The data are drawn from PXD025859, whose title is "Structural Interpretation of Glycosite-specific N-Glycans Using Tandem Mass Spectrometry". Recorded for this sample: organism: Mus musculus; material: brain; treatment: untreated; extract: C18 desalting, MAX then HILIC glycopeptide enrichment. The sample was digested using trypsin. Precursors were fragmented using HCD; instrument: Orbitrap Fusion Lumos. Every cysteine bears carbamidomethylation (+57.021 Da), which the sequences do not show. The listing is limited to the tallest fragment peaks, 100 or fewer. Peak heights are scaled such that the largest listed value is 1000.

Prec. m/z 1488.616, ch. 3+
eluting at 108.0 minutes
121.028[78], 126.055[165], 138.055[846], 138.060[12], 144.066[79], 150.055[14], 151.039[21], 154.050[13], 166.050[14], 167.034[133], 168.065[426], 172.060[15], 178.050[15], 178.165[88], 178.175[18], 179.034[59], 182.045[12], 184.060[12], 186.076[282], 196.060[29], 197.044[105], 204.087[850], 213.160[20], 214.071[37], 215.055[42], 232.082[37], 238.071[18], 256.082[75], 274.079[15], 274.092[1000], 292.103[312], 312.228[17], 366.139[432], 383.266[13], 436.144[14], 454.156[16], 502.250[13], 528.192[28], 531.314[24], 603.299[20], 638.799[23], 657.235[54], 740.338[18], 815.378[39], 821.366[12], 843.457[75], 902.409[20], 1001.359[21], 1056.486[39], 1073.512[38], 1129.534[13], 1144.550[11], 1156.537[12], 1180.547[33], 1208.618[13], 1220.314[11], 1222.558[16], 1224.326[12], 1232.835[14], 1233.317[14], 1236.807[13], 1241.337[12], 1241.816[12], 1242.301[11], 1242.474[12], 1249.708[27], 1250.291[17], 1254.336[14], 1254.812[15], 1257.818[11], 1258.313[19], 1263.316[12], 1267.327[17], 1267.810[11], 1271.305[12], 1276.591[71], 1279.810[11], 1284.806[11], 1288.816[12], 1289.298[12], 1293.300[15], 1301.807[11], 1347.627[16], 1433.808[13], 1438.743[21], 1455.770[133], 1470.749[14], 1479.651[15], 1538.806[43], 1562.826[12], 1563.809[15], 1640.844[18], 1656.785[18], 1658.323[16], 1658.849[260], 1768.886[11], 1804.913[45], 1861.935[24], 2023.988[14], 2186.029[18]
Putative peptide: VLVAPPSEEAN[+3007.0580]TTK with an M+1 precursor (strong)
Modifications: an N-glycan of composition HexNAc5Hex6Fuc1NeuAc3 on N11
Elemental formula: C178H292N24O106
Calculated monoisotopic mass: 4461.8196 Da
Share of listed intensity explained: 71%
Bonds covered: 4 of 13
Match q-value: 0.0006
Taxon: Mus musculus
Labelled peaks: 1073.512 -> y10+, 1144.550 -> y11+, 213.160 -> b2+, 312.228 -> b3+, 383.266 -> b4+, 1208.618 -> b12+, 1056.486 -> y10-NH3+, 138.055 -> ox HexNAc fragment, 144.066 -> ox HexNAc fragment, 168.065 -> ox HexNAc-2H2O, 186.076 -> ox HexNAc-H2O, 204.087 -> ox HexNAc, 274.092 -> ox NeuAc-H2O, 292.103 -> ox NeuAc, 366.139 -> ox HexHexNAc, 528.192 -> ox Hex2HexNAc, 657.235 -> ox HexHexNAcNeuAc, 1455.770 -> Y0+, 1658.849 -> Y1+, 1804.913 -> Y1+Fuc+, 1861.935 -> Y2+, 2023.988 -> Y3+, 2186.029 -> Y4+